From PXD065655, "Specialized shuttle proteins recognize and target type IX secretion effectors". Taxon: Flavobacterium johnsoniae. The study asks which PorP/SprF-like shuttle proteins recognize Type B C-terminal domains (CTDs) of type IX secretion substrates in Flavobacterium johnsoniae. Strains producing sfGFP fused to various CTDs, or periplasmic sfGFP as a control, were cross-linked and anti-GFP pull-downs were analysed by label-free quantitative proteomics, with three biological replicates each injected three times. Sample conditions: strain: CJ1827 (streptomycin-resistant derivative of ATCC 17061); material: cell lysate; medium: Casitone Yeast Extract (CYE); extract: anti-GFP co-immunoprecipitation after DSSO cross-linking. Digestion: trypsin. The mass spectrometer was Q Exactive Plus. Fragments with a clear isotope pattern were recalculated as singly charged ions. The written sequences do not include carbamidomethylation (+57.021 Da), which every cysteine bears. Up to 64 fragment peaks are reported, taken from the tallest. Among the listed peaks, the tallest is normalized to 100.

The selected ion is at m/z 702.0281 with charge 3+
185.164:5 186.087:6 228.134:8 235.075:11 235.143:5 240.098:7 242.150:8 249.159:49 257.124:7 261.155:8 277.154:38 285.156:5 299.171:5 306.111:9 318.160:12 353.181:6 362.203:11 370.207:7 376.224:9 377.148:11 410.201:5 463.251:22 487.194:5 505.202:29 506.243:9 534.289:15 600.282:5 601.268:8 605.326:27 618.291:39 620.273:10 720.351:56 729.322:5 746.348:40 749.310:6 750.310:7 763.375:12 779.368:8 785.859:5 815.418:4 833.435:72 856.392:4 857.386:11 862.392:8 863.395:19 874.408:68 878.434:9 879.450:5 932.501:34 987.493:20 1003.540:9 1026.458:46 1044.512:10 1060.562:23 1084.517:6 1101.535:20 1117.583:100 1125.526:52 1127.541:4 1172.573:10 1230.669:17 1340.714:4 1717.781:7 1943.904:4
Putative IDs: {"M(+15.99)SAAQLQQIGGAVLDAATTNK": "99%"}
PTMs: oxidation on M1
Molecular formula: C87H150N26O32S
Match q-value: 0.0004
From protein: Peptidase family M48 (SAMN05444388_115108, A0A1M5V2M0)
Residues: 148-168
Protein's organism: Flavobacterium johnsoniae
Precursor neutral mass: 2103.062 Da
Order not fixed by the main ion series: M1-S2, N20-K21
Assigned peaks: 261.155 y2 | 362.203 y3 | 463.251 y4 | 534.289 y5 | 605.326 y6 | 720.351 y7 | 833.435 y8 | 932.501 y9 | 1003.540 y10 | 1060.562 y11 | 1117.583 y12 | 1230.669 y13 | 235.075 b2 | 306.111 b3 | 377.148 b4 | 505.202 b5 | 618.291 b6 | 746.348 b7 | 874.408 b8 | 987.493 b9 | 1044.512 b10 | 1101.535 b11 | 1172.573 b12 | 815.418 y8-H2O | 1340.714 y14-H2O | 487.194 b5-H2O | 600.282 b6-H2O | 601.268 b6-NH3 | 729.322 b7-NH3 | 856.392 b8-H2O | 857.386 b8-NH3 | 1084.517 b11-NH3 | 186.087 int(GGA) | 228.134 int(IGG) | 242.150 int(QL) | 257.124 int(QQ) | 285.156 int(GGAV) | 299.171 int(QIG) | 370.207 int(QLQ)